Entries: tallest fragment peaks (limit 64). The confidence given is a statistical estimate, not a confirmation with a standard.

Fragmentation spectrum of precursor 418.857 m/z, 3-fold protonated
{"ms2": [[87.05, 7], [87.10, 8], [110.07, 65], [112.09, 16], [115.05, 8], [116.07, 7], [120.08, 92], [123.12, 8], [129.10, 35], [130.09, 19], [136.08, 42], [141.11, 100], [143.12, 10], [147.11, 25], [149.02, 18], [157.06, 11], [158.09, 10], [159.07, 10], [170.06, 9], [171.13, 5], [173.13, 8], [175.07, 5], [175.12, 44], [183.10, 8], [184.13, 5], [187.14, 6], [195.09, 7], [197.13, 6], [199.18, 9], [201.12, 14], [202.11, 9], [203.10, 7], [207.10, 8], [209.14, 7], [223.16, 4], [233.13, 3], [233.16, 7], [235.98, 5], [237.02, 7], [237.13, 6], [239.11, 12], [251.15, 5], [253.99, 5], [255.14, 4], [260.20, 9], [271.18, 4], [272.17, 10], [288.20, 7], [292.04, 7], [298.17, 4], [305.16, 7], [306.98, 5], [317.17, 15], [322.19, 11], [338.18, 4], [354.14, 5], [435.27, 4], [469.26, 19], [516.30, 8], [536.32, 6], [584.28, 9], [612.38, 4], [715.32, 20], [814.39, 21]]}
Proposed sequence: SDTHVMDFFR
Confidence: 99%
Mods: none; Elemental formula: C55H79N15O17S; Explained intensity: 37%; Cleavages seen: 6 of 9; Protein match: NADH dehydrogenase [ubiquinone] 1 alpha subcomplex subunit 6 (c4297_g1_i1, A0A146MHS2); Measured neutral mass: 1253.549 Da
Explained peaks: 120.08 (F immonium), 110.07 (H immonium), 175.12 (y1), 814.39 (y6), 715.32 (y5), 469.26 (y3), 112.09 (R-NH3 immonium), 322.19 (y2), 158.09 (y1-NH3), 584.28 (y4), 305.16 (y2-NH3), 175.07 (a2), 354.14 (int(DTH)), 338.18 (int(THV))

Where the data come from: Sample origin: Schistosoma mansoni. Sample details: material: male head; time: adult, 45 days after mouse infection; sex: male. The protein sample was treated with trypsin for digestion.